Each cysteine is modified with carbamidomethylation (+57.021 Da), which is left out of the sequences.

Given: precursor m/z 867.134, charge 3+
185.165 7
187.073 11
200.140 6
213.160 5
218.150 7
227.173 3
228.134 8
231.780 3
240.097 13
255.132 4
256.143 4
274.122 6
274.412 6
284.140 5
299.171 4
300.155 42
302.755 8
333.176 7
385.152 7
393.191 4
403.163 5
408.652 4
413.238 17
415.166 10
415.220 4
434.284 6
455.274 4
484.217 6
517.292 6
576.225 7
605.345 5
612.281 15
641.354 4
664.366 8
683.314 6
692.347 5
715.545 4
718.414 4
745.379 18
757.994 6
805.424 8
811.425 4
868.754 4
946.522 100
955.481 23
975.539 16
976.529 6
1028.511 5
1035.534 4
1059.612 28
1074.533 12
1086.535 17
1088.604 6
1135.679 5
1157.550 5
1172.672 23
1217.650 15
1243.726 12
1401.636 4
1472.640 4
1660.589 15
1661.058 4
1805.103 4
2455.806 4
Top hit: LVEQFGAPWAEQAIIPMILVMSR
Chance of being right: 90%
Chemical formula: C120H191N29O31S2; Share of listed intensity explained: 38%; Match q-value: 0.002; Taxon: Drosophila melanogaster; Precursor neutral mass: 2598.380 Da; Stretches of unproven order: L1-V2, E3-A7, P8-W9, A10-Q12, P16-M17, L19-V20, M21-R23
Annotation: 946.52 (y8+); 1059.61 (y9+); 1172.67 (y10+); 745.38 (b7+); 612.28 (int. PWAEQ); 1243.73 (y11+); 185.17 (a2+); 683.31 (int. PWAEQA); 484.22 (int. PWAE); 213.16 (b2+); 605.35 (y5+); 1028.51 (b9+); 393.19 (y3+); 718.41 (y6+)
Apparently also in the isolation window: DALLVEINPYAEDAMSGFFALDAK/3 at m/z 867.42, with 187.07 (b2+); 218.15 (y2+); 300.16 (b3+); 333.18 (y3+); 413.24 (b4+); 641.35 (b6+); 664.37 (y6+); 955.48 (y9+); 1401.64 (y13+)

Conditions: In terms of species, the sample is from Drosophila melanogaster. Recorded for this sample: material: flight muscle. Digestion enzyme: trypsin. Fragmentation by HCD; spectra measured on Q Exactive HF.